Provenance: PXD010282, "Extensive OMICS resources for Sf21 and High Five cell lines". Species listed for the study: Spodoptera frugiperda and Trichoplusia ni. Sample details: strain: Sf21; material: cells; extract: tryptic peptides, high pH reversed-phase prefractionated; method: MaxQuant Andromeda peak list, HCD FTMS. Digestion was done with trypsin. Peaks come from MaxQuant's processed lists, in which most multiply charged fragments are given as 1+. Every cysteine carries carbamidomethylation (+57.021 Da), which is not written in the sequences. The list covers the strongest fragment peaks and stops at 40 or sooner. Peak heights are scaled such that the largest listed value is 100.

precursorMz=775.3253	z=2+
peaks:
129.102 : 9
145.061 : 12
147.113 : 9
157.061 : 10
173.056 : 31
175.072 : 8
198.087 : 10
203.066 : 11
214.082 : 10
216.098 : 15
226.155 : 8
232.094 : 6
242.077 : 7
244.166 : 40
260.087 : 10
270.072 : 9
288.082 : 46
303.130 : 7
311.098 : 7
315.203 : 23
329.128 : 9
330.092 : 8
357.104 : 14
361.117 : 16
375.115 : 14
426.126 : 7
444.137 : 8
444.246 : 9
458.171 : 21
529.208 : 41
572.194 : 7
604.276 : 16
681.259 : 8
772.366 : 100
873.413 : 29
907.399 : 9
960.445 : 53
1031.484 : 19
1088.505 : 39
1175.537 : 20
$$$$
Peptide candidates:
#1 DGDSSGASTPACEAPK, probability 99%
Mods: only the fixed ones; Molecular formula: C60H96N18O28S; Share of listed intensity explained: 94%; Backbone bonds with an ion: 13 of 15; Order not fixed by the main ion series: D1-G2, P10-A11
Peaks accounted for: {"y1": 147.113, "y2": 244.166, "y3": 315.203, "y4": 444.246, "y5": 604.276, "y7": 772.366, "y8": 873.413, "y9": 960.445, "y10": 1031.484, "y11": 1088.505, "y12": 1175.537, "b2": 173.056, "b3": 288.082, "b4": 375.115, "y1-H2O": 129.102, "y2-H2O": 226.155, "b3-H2O": 270.072, "b4-H2O": 357.104, "b5-H2O": 444.137, "b7-H2O": 572.194, "a2": 145.061, "a3": 260.087, "int. SS-H2O": 157.061, "int. SS": 175.072, "int. SGA-H2O": 198.087, "int. DS": 203.066, "int. SSG-H2O": 214.082, "int. SGA": 216.098, "int. SSG": 232.094, "int. SSGA": 303.130, "int. PAC": 329.128, "int. ACE": 361.117, "int. PACE": 458.171, "int. PACEA": 529.208}